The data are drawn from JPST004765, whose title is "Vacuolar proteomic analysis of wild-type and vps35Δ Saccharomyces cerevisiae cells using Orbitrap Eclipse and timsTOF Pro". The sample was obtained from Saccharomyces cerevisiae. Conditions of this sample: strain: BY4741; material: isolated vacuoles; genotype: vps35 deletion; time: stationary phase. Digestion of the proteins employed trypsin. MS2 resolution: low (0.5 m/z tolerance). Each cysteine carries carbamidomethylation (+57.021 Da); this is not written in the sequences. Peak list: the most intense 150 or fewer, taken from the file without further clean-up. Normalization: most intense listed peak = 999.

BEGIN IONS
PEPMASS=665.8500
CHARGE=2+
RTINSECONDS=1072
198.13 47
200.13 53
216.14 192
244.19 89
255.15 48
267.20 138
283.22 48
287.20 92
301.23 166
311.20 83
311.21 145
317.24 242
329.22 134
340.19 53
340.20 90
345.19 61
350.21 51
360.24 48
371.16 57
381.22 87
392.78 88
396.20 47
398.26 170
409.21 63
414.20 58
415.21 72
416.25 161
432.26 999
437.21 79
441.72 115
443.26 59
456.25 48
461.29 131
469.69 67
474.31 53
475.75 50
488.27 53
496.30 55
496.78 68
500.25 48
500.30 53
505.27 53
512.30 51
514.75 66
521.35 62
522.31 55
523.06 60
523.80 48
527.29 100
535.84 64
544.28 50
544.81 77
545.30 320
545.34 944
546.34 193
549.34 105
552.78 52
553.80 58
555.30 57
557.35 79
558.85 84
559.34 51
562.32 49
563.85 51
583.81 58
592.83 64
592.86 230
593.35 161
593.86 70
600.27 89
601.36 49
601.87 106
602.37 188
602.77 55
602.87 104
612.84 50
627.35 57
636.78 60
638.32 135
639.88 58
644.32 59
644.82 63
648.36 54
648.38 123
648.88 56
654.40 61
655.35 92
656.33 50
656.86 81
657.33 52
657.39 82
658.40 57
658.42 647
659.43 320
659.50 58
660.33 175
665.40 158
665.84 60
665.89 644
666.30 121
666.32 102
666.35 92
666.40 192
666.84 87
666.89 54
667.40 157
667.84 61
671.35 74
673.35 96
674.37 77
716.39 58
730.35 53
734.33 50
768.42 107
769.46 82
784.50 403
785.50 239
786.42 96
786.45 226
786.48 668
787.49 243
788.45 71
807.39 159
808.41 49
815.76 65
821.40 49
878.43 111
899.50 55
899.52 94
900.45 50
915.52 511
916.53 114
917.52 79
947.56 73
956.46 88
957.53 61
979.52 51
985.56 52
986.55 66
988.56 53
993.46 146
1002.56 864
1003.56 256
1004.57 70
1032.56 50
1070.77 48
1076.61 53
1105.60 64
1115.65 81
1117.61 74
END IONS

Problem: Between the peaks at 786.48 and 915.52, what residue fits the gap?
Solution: Delta = 129.04; match: glutamate (E) (residue mass 129.04).

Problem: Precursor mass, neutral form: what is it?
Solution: Taking the proton mass 1.00728 off the m/z and then multiplying by 2 gives 1329.685 Da.

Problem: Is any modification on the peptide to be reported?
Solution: None to report.

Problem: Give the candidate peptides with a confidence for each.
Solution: {"GASLSEQLLDAAR": "99%"}

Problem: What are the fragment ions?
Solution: 432.26 = y4 | 1002.56 = y9 | 786.48 = y7 | 658.42 = y6 | 915.52 = y8 | 659.43 = y6 isotope | 545.30 = y5 or b6 | 1003.56 = y9 isotope | 787.49 = y7 isotope | 317.24 = y3 | 216.14 = b3 | 398.26 = b5-H2O | 301.23 = a4 | 416.25 = b5 | 311.21 = b4-H2O | 329.22 = b4 | 916.53 = y8 isotope | 768.42 = b8-H2O or y7-H2O | 601.87 = y11^2 | 527.29 = b6-H2O or y5-H2O | 673.35 = b7 | 899.52 = b9 | 655.35 = b7-H2O | 1115.65 = y10 | 656.86 = parent-H2O^2 | 415.21 = y4-NH3 | 414.20 = y4-H2O | 985.56 = y9-NH3 | 900.45 = b9 isotope | 198.13 = b3-H2O

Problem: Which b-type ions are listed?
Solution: b3, b4, b5, b7 and b9.

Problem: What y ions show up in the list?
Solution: y3, y4, y6, y7, y8, y9, y10 and y11.